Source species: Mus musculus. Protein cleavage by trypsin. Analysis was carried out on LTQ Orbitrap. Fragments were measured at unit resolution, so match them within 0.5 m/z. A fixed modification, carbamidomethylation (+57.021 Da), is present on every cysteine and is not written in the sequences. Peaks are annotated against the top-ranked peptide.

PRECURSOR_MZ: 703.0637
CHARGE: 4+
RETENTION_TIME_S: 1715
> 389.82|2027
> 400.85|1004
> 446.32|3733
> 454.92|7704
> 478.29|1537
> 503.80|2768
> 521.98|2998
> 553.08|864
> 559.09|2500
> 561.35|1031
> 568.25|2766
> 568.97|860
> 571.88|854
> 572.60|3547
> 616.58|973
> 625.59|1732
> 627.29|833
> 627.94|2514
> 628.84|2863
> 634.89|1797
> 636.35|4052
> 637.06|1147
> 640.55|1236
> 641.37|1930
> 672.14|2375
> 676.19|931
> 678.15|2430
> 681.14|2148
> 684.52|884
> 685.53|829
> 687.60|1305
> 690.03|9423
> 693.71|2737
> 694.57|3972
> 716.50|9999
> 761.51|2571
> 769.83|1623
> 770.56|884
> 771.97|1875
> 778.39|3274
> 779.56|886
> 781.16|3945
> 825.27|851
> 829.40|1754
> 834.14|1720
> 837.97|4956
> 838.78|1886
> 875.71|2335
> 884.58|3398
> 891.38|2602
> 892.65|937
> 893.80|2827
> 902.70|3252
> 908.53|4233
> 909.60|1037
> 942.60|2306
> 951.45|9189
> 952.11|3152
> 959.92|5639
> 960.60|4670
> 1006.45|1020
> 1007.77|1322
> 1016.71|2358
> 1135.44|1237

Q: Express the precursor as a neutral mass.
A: Neutral mass = 4 × (m/z − 1.00728) = 2808.226 Da.

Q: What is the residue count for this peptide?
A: 24 residues in total.

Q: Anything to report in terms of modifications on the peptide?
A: Yes, the peptide has a heavy SILAC label on R1, a heavy SILAC label on K16 and a heavy SILAC label on R24.

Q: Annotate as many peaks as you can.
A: 641.37 y5 | 908.53 y8 | 454.92 y8 2+ | 521.98 y9 2+ | 572.60 y10 2+ | 636.35 y11 2+ | 716.50 y12 2+ | 781.16 y13 2+ | 837.97 y14 2+ | 902.70 y15 2+ | 959.92 y16 2+ | 1016.71 y17 2+ | 561.35 b5 | 778.39 b7 | 389.82 b7 2+ | 891.38 b8 | 446.32 b8 2+ | 1006.45 b9 | 503.80 b9 2+ | 1135.44 b10 | 568.25 b10 2+ | 625.59 b11 2+ | 690.03 b12 2+ | 769.83 b13 2+ | 834.14 b14 2+ | 884.58 b15 2+ | 951.45 b16 2+ | 779.56 b7 isotope | 909.60 y8 isotope

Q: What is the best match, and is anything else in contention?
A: {"R[Label:13C(6)]PDGEGCIDENECQTK[Label:13C(6)]PGICENGR[Label:13C(6)]": "99%"}